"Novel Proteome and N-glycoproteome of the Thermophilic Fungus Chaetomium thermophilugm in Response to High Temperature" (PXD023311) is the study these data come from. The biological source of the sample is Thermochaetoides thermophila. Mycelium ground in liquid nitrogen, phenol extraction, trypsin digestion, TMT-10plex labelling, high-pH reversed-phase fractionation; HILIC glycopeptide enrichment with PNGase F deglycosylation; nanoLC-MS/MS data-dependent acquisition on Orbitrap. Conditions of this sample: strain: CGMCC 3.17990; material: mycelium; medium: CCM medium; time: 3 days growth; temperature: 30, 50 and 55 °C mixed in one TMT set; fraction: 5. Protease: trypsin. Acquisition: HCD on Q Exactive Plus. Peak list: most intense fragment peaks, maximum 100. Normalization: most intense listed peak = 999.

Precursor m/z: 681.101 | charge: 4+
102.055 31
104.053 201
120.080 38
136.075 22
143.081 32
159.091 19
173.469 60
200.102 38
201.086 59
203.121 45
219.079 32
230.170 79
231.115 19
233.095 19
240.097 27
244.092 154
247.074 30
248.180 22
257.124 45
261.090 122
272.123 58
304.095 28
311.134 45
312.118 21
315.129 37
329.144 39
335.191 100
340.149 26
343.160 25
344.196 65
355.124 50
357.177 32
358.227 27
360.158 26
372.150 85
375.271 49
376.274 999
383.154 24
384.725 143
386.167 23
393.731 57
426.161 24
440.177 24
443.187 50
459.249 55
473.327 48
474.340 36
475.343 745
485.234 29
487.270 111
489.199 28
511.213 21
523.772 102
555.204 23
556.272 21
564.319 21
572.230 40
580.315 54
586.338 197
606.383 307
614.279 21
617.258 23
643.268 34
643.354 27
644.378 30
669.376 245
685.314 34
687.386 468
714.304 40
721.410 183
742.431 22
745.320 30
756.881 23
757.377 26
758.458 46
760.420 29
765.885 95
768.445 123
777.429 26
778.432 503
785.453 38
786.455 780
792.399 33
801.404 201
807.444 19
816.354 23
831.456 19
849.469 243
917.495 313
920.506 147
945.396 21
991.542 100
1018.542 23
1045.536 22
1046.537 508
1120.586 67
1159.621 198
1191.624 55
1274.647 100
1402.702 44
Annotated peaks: y1 at 376.274 | y2 at 475.343 | y3 at 606.383 | y4 at 721.410 | y5 at 778.432 | y6 at 849.469 | y7 at 920.506 | y8 at 991.542 | y9 at 1120.586 | y10 at 1191.624 | b1 at 358.227 | b2 at 487.270 | b3 at 586.338 | b4 at 687.386 | b5 at 786.455 | b6 at 917.495 | b7 at 1046.537 | b8 at 1159.621 | b9 at 1274.647 | b10 at 1402.702 | y5-18 at 760.420 | y6-18 at 831.456 | b4-18 at 669.376 | b5-18 at 768.445 | a5 at 758.458 | a7 at 1018.542 | AA internal at 143.081 | QA internal at 200.102 | AE internal at 201.086 | VM-28 internal at 203.121 | DM-28 internal at 219.079 | VM internal at 231.115 | ME-28 internal at 233.095 | DQ internal at 244.092 | DM internal at 247.074 | QQ internal at 257.124 | ME internal at 261.090 | AEA internal at 272.123 | GDM internal at 304.095 | QAE-18 internal at 311.134 | AAGD internal at 315.129 | QAE internal at 329.144 | AEAA internal at 343.160 | IDQ internal at 357.177 | VME internal at 360.158 | DQQ internal at 372.150 | DQQA internal at 443.187 | IDQQ internal at 485.234 | MEID internal at 489.199 | immonium E at 102.055 | immonium M at 104.053 | cleaved tag at 230.170
Proposed peptide: [+229.1629]-QEVTVMEIDQQAEAAAGDMVK[+229.1629]
P(correct): 0.99
PTMs: a TMT 6/10/11-plex tag on the N-terminus and a TMT 6/10/11-plex tag on K21; Formula: C109[13C]8H195N27[15N]2O40S2; Calculated monoisotopic mass: 2720.3767 Da; Bond coverage: 20 of 20; Source protein: t-SNARE coiled-coil homology domain-containing protein (CTHT_0048070, G0SAW9); Protein positions: 259-279; Species: Chaetomium thermophilum